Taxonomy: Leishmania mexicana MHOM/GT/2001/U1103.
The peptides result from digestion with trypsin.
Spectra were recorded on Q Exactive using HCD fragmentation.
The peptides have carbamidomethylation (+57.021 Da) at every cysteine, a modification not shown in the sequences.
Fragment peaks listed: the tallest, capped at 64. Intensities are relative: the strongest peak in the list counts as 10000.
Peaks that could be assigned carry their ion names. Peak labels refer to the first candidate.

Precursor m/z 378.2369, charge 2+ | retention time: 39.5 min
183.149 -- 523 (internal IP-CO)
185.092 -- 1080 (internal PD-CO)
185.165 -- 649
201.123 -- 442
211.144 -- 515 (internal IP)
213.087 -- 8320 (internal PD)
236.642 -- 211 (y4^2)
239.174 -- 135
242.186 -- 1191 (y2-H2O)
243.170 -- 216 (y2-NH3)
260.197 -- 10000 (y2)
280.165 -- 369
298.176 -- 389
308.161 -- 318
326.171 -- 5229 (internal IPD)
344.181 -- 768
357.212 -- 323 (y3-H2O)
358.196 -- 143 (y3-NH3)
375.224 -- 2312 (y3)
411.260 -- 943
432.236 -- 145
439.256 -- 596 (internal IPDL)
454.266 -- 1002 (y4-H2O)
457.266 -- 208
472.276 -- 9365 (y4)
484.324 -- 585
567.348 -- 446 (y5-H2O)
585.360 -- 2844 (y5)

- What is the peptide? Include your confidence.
  AVIPDLK - confident

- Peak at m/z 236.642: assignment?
  m/z 236.642 corresponds to y4^2, i.e. the last 4 residues (PDLK), charge 2+.

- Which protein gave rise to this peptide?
  GTP-binding protein (LMXM_08_29_2200, E9ALK3), residues 289 to 295.

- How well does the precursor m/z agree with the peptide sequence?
  The error is +0.5 ppm relative to the theoretical m/z of 378.2367.